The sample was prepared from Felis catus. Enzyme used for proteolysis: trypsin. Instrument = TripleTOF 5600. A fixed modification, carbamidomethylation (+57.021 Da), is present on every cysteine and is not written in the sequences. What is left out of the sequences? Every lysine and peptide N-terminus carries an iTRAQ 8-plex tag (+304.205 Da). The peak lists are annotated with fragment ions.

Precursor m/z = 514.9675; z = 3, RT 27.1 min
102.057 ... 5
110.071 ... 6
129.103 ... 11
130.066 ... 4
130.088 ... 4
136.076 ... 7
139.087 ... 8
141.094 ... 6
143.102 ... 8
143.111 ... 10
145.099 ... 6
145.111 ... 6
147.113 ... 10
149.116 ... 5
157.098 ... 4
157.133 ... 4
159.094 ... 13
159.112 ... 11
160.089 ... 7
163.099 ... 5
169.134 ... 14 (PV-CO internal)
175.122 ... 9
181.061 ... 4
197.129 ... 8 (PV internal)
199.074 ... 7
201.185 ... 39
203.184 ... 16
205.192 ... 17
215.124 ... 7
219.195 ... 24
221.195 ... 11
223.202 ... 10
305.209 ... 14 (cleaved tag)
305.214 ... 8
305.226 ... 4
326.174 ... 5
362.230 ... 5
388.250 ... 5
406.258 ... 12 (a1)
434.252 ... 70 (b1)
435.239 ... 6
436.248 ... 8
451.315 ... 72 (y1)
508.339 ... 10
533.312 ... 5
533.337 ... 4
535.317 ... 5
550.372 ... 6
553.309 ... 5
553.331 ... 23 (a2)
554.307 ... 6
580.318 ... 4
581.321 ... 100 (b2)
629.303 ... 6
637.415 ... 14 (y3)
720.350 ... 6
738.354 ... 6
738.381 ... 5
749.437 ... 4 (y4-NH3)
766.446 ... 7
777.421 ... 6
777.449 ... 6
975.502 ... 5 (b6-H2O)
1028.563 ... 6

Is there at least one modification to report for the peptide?
Nope.

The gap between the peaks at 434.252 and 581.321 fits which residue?
The residue matching the gap of 147.069 is phenylalanine (F), residue mass 147.068.

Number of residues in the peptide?
Residues: 8.

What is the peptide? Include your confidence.
EFPVESVK 98%

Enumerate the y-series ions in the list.
y1 and y3.

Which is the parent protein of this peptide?
Pinin (PNN, A0ABI7X8Y7), residues 591 to 598.

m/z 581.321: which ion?
Ion: b2. m/z: 581.321. Corresponds to the first 2 residues (EF), charge 1+.

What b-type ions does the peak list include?
b1 and b2.